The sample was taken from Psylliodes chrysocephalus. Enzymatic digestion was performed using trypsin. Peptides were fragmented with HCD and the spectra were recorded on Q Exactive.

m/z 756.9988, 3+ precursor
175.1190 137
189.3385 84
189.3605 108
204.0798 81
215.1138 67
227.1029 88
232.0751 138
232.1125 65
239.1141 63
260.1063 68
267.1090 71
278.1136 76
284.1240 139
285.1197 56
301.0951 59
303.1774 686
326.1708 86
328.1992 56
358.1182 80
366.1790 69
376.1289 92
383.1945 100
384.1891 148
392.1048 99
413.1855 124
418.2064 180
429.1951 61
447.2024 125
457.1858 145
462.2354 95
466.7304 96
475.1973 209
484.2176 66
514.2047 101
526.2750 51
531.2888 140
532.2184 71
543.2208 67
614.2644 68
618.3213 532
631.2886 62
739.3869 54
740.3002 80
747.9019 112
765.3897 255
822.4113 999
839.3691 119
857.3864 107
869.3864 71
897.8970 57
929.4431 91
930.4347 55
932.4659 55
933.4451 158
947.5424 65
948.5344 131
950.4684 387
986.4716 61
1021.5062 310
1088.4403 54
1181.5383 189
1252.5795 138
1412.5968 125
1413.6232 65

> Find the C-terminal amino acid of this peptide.
Arginine, written R.

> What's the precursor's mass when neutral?
That works out to 2267.975 Da: (m/z − 1.00728) × 3.

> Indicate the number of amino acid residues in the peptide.
It contains 21 residues.

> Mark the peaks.
ion	m/z
y1 +R	175.1190
y2 +Q	303.1774
y3 +D	418.2064
y4 +L	531.2888
y5 +S	618.3213
y6 +F	765.3897
y6^2	383.1945
y7 +G	822.4113
y8 +Q	950.4684
y9 +A	1021.5062
y10 +C(cam)	1181.5383
y11 +A	1252.5795
y12 +C(cam)	1412.5968
y15^2 +PEV	869.3864
y16^2 +G	897.8970
b4	376.1289
b5 +V	475.1973
b6 +G	532.2184
b9 +PEV	857.3864
b11 +C(cam)A	1088.4403
y8-18	932.4659
y8-17	933.4451
y8-18^2	466.7304
b4-18	358.1182
b5-18	457.1858
b6-18	514.2047
b8-18	740.3002
b9-18	839.3691
a5	447.2024
int C(cam)A-28	204.0798
int PE	227.1029
int C(cam)A	232.0751
int C(cam)V-28	232.1125
int C(cam)V	260.1063
int GPE	284.1240
int PEV	326.1708
int C(cam)AC(cam)	392.1048

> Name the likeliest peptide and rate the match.
GGTC(cam)VGPEVC(cam)AC(cam)AQGFSLDQR [99%]